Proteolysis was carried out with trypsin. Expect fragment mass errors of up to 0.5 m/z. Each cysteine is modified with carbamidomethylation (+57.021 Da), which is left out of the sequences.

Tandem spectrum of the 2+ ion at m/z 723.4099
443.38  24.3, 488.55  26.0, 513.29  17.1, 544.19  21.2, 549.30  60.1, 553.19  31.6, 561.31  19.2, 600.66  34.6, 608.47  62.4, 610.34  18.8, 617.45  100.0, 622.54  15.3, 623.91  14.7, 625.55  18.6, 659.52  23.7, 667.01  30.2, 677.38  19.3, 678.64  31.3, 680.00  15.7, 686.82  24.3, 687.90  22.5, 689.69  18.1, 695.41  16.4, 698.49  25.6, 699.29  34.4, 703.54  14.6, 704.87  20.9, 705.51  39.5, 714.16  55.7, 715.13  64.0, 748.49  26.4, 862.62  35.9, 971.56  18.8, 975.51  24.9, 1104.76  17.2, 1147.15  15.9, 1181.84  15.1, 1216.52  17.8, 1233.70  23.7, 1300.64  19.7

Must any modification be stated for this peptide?
Modifications to report: none.

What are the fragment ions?
y11++ 617.45
y5+ 549.30
p-H2O++ 714.16
y8+ 862.62
y10++ 553.19
y12++ 667.01
y7+ 748.49
y9++ 488.55
b6+ 698.49
y9+ 975.51
a4+ 443.38
y11+ 1233.70
y6-H2O+ 659.52
y6+ 677.38
y10+ 1104.76

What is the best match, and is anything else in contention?
  IVEEINAKPFASK	99%